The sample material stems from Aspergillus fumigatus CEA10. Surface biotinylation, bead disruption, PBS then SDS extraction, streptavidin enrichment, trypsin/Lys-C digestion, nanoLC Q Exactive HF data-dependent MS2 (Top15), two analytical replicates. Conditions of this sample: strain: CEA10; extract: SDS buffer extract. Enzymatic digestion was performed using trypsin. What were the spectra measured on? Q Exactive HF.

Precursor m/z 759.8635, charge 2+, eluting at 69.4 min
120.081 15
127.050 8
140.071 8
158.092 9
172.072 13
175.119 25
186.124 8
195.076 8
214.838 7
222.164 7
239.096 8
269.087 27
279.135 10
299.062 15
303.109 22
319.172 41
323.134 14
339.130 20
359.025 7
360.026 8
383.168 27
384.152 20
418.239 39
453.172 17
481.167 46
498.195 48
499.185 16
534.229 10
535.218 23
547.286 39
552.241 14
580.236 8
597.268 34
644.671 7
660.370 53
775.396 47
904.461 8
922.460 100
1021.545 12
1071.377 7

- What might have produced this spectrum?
  (pyro)-QTGNNVFDIEVGSR
Conf.: near certain

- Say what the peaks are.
  m/z 922.460: y8
m/z 660.370: y6
m/z 498.195: b5
m/z 775.396: y7
m/z 481.167: b5-NH3
m/z 319.172: y3
m/z 418.239: y4
m/z 547.286: y5
m/z 597.268: b6
m/z 175.119: y1
m/z 384.152: b4
m/z 120.081: F immonium
m/z 172.072: int GN
m/z 1021.545: y9
m/z 158.092: y1-NH3
m/z 904.461: y8-H2O
m/z 580.236: b6-NH3
m/z 195.076: b2-H2O

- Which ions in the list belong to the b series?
  b4, b5 and b6.

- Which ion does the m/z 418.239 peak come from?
  The peak at m/z 418.239 belongs to y4, i.e. the last 4 residues (VGSR), charge 1+.

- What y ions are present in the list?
  y1, y3, y4, y5, y6, y7, y8 and y9.